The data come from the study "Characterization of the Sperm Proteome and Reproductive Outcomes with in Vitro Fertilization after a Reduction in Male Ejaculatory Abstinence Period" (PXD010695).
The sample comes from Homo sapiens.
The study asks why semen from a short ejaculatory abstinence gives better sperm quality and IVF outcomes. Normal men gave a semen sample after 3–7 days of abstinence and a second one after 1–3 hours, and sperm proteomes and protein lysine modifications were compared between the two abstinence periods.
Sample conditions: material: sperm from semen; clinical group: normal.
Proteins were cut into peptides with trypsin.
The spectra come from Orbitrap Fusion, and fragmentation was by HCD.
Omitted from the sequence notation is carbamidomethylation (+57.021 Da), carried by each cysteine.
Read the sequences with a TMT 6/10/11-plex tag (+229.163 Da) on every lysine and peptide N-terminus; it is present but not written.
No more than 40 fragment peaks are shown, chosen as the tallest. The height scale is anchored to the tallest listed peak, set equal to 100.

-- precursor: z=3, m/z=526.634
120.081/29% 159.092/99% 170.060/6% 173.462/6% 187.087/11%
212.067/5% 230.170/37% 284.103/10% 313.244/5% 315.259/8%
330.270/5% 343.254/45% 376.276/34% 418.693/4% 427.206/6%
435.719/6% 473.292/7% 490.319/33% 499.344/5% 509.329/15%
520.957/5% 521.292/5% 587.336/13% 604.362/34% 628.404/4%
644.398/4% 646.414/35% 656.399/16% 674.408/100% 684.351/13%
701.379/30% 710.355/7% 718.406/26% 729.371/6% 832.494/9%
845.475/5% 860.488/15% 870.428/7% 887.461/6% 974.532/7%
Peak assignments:
| m/z | ion |
|---|---|
| 376.276 | y1 |
| 490.319 | y2 |
| 604.362 | y3 |
| 718.406 | y4 |
| 343.254 | b1 |
| 674.408 | b4 |
| 860.488 | b5 |
| 974.532 | b6 |
| 473.292 | y2-NH3 |
| 587.336 | y3-NH3 |
| 701.379 | y4-NH3 |
| 887.461 | y5-NH3 |
| 509.329 | b3-H2O |
| 656.399 | b4-H2O |
| 315.259 | a1 |
| 499.344 | a3 |
| 646.414 | a4 |
| 832.494 | a5 |
| 520.957 | parent-NH3+++ |
| 120.081 | F immonium |
| 159.092 | W immonium |
| 230.170 | intact tag |
| 521.292 | parent-NH3+++ isotope |
Possible peptides:
- LPSFWNNNK | 0.99
Modified residues: only the fixed ones | Molecular formula: C68[13C]8H114N16[15N]2O18 | Theoretical neutral mass: 1576.8768 Da | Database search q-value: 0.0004 | Protein's organism: Homo sapiens | Observed mass: 1576.880 Da